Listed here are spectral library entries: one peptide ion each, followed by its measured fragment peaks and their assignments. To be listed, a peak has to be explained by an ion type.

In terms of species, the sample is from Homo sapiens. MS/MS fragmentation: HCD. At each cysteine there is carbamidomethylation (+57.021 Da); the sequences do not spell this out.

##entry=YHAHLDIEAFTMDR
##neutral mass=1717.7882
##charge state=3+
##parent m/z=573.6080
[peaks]
110.072 10 imm. H
120.082 64 imm. F
136.077 29 imm. Y
175.120 43 y1
201.125 11 internal-LD-CO
209.105 14 internal-HA
215.140 6 internal-IE-CO
221.130 6 internal-FT-CO
229.120 7 internal-LD
243.135 7 internal-IE
249.125 18 internal-FT
261.623 5 y4 2+
273.122 7 y2-NH3
290.148 9 y2
301.132 28 b2
322.190 5 internal-AHL
335.157 6 y5 2+
361.672 5 y6-H2O 2+
366.179 9 internal-HLD
369.175 100 b6 2+
372.169 11 b3
421.190 33 y3
425.717 27 b7 2+
437.217 22 internal-AHLD
481.233 10 b8-H2O 2+
490.239 41 b8 2+
504.226 5 y4-H2O
509.228 21 b4
522.238 99 y4
525.759 19 b9 2+
594.315 6 a5
622.315 14 b5
669.308 89 y5
722.330 6 y6-H2O
737.342 78 b6
740.345 98 y6
822.436 8 a7
850.427 25 b7
851.387 16 y7-H2O
869.389 51 y7
979.472 21 b8
982.475 12 y8
1050.511 18 b9
1097.502 9 y9
How sure: 0.99

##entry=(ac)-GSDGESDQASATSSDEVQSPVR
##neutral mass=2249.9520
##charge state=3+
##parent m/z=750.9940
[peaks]
169.061 7 b2-H2O
175.119 24 y1
185.056 4 internal-SD-H2O
187.072 34 b2
203.068 18 internal-SD
244.094 7 internal-DQ
245.077 6 internal-DE
260.089 23 internal-SDG
284.088 34 b3-H2O
302.100 38 b3
331.126 9 a4
341.111 16 b4-H2O
359.120 35 b4
371.241 44 y3
389.130 8 internal-SDGE
402.161 5 internal-SDQA
458.274 83 y4
460.167 6 a5
470.154 9 b5-H2O
488.165 30 b5
557.184 6 b6-H2O
568.317 5 y5-H2O
569.310 6 y5-NH3
586.331 100 y5
685.404 44 y6
796.442 7 y7-H2O
797.430 6 y7-NH3
814.445 45 y7
871.311 9 b9-H2O
889.327 10 b9
929.475 49 y8
1016.498 50 y9
1086.523 5 y10-NH3
1103.530 55 y10
1187.558 5 y11-NH3
1204.588 30 y11
1275.619 18 y12
1362.659 29 y13
1433.685 7 y14
How sure: 0.99

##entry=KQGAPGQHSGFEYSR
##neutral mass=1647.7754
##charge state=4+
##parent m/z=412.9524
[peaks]
110.072 21 imm. H
120.082 52 imm. F
136.076 55 imm. Y
158.093 9 y1-NH3
175.120 27 y1
186.089 4 internal-QG
205.098 5 internal-GF
213.111 7 y3 2+
239.151 5 b2-H2O
240.135 9 b2-NH3
245.126 11 y2-NH3
257.125 7 internal-QGA
257.162 4 b2
262.152 68 y2
283.142 7 internal-PGQ
297.156 3 b3-NH3
314.183 9 b3
368.193 9 b4-NH3
385.221 27 b4
402.712 8 b8 2+
407.205 7 y3-H2O
408.191 5 y3-NH3
420.201 5 internal-PGQH
425.216 100 y3
437.223 6 b9-H2O 2+
446.227 11 b9 2+
465.732 27 b10-H2O 2+
474.738 35 b10 2+
482.719 6 y8-H2O 2+
491.726 5 y8 2+
536.249 31 y4-H2O
548.272 21 b11 2+
554.259 21 y4
564.257 7 internal-PGQHSG
575.260 6 y10-H2O 2+
584.266 4 y10 2+
612.793 5 b12 2+
623.788 6 y11-H2O 2+
632.790 6 y11 2+
667.360 11 b7
758.351 7 y6
827.375 9 y7-H2O
845.379 12 y7
How sure: 0.99

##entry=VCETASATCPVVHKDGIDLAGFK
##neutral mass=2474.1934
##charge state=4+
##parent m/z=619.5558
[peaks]
260.105 19 b2
351.201 11 y3
391.128 9 internal-CET
499.283 11 y14 3+
535.324 14 y5
561.354 8 internal-PVVHK
600.822 19 y11 2+
630.251 9 b6-H2O
650.357 19 y6
676.378 9 internal-PVVHKD
719.303 8 b7
739.413 17 y14-H2O 2+
748.418 100 y14 2+
820.455 26 y8
828.432 24 y15 2+
878.958 24 y16 2+
914.480 9 y17 2+
935.484 40 y9
957.992 15 y18 2+
993.508 10 y19 2+
1063.582 19 y10
1200.634 18 y11
How sure: 0.99

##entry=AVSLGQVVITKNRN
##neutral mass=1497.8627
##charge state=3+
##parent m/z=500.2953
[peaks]
101.071 9 imm. Q
115.050 4 y1-H2O
143.118 100 a2
171.113 37 b2
173.129 30 internal-SL-CO
186.088 17 internal-GQ
201.124 21 internal-SL
240.134 7 b3-H2O
258.145 9 b3
285.156 10 internal-GQV
289.162 6 y2
299.172 4 internal-LGQ
373.221 5 y6 2+
384.223 4 internal-GQVV
386.202 13 internal-SLGQ
398.237 4 internal-LGQV
457.274 4 internal-ITKN
531.300 14 y4
538.297 4 b6-H2O
556.311 5 b6
564.827 4 y10 2+
632.348 44 y5
637.372 5 b7-H2O
655.372 4 b7
664.886 6 y12 2+
745.431 57 y6
844.499 53 y7
943.567 27 y8
1128.644 8 y10
How sure: 0.99

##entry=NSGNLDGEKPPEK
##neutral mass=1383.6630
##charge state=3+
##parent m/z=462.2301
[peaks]
129.103 35 y1-H2O
130.087 12 y1-NH3
147.113 19 y1
172.072 14 internal-GN
174.088 24 a2
200.140 7 internal-NL-CO
202.083 15 b2
228.135 4 internal-NL
235.635 6 y4 2+
258.145 4 y2-H2O
259.105 10 b3
276.156 4 y2
299.683 4 y5 2+
324.157 7 internal-PPE
373.210 15 y3
392.715 29 y7 2+
441.220 14 y8-H2O 2+
450.228 20 y8 2+
452.251 12 y4-H2O
456.226 6 precursor-H2O 3+
456.558 6 precursor-NH3 3+
470.263 100 y4
506.772 19 y9 2+
555.285 7 y10-NH3 2+
563.793 10 y10 2+
583.794 5 y11-NH3 2+
592.304 21 y11 2+
598.358 17 y5
626.813 4 y12-H2O 2+
627.311 4 y12-NH3 2+
635.820 15 y12 2+
784.423 30 y7
881.432 6 y8-H2O
899.449 37 y8
1012.538 6 y9
How sure: 0.99